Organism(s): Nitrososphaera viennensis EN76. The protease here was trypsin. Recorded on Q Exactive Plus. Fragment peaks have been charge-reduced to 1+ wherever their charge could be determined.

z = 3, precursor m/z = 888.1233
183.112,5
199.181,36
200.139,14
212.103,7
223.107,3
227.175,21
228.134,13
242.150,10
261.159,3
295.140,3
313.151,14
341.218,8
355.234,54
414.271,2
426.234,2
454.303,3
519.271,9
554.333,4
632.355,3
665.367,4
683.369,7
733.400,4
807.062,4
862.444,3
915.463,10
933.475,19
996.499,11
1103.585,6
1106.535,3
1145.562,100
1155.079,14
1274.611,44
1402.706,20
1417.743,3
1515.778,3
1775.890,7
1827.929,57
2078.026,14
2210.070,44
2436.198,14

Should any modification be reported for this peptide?
Yes; carbamidomethylation on C21.

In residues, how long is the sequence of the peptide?
Its length is 23 residues.

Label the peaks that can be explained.
519.271 = y4 | 632.355 = y5 | 733.400 = y6 | 862.444 = y7 | 933.475 = y8 | 1145.562 = y10 | 1274.611 = y11 | 1402.706 = y12 | 1515.778 = y13 | 1827.929 = y16 | 2078.026 = y18 | 2436.198 = y21 | 227.175 = b2 | 355.234 = b3 | 454.303 = b4 | 915.463 = b8-17 | 199.181 = a2 | 200.139 = QV-28 internal | 212.103 = PN internal | 228.134 = QV internal | 242.150 = LQ internal | 295.140 = PNT-18 internal | 313.151 = PNT internal | 341.218 = LQV internal | 426.234 = PNTL internal | 554.333 = PNTLK internal | 683.369 = PNTLKE internal

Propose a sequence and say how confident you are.
ILQVMSYPNTLKEPDAETLAC[Carbamidomethyl]LR (very high)

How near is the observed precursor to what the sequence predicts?
The theoretical value, m/z 888.1241, yields a relative error of -1.0 ppm.